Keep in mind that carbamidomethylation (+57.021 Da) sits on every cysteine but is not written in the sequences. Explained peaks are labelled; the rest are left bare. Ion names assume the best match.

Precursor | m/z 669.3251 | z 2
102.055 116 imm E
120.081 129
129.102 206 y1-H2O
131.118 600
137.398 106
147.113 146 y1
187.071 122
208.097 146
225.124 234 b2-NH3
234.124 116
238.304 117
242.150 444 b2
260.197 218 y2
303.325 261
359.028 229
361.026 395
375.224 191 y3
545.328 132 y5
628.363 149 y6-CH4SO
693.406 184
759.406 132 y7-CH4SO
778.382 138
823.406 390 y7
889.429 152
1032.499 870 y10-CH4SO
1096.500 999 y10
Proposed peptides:
- LQSGEMM[Oxidation]GLDLK, probability 65%
- LQSGEM[Oxidation]MGLDLK, probability 35%
Positional isomers that this scan does not fully resolve.
Neutral mass: 1336.636 Da

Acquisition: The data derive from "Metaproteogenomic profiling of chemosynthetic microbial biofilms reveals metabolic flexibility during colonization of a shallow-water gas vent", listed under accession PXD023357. Sample conditions: organism: microbial mat metagenome (Epsilon- and Gammaproteobacteria); material: filamentous microbial biofilm; setting: shallow-water marine gas vent, about 3 m depth; extract: total protein, Laemmli buffer and urea, in-gel trypsin digest; method: label-free nanoLC-MS/MS, C18, Q Exactive HF, data-dependent acquisition. Protease: trypsin.